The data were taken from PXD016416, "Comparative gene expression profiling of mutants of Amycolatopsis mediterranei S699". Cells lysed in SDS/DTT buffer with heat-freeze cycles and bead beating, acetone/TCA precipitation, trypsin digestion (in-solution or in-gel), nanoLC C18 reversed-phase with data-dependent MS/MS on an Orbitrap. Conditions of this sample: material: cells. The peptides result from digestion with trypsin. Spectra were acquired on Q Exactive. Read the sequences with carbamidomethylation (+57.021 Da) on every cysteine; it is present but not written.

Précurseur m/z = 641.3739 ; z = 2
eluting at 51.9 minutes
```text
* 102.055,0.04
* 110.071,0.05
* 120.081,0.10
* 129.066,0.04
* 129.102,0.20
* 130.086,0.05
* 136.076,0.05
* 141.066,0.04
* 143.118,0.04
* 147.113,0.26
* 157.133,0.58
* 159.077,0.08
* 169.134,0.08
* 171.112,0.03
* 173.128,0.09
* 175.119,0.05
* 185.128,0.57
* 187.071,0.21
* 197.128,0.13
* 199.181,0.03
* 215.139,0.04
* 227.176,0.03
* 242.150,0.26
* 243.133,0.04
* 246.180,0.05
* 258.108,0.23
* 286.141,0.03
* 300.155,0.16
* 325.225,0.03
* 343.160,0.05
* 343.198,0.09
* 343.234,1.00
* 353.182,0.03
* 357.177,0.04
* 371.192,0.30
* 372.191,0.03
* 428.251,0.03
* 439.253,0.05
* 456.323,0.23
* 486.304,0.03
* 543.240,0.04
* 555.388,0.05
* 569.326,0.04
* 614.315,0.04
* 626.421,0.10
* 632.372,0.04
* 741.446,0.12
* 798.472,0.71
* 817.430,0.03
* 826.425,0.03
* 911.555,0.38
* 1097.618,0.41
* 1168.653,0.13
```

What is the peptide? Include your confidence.
LAGELGDAVLPVK
Confidence: high

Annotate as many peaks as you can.
- y3, 343.234
- y8, 798.472
- a2, 157.133
- b2, 185.128
- y11, 1097.618
- y9, 911.555
- b4, 371.192
- b3, 242.150
- y1, 147.113
- y4, 456.323
- internal AGE, 258.108
- internal GE, 187.071
- y1-H2O, 129.102
- internal GEL, 300.155
- internal PV, 197.128
- y12, 1168.653
- y7, 741.446
- y6, 626.421
- a4, 343.198
- internal PV-CO, 169.134
- internal GE-CO, 159.077
- y5, 555.388
- y1-NH3, 130.086
- y2, 246.180
- internal GDAV, 343.160
- internal AG, 129.066
- internal EL, 243.133
- imm. E, 102.055
- internal EL-CO, 215.139
- internal LG-CO, 143.118
- internal GELG, 357.177
- p-H2O^2, 632.372
- internal LG, 171.112
- y3-H2O, 325.225
- b4-H2O, 353.182
- internal LGD, 286.141
- b9, 826.425

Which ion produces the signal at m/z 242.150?
Ion: b3. m/z: 242.150. Corresponds to the first 3 residues (LAG), charge 1+.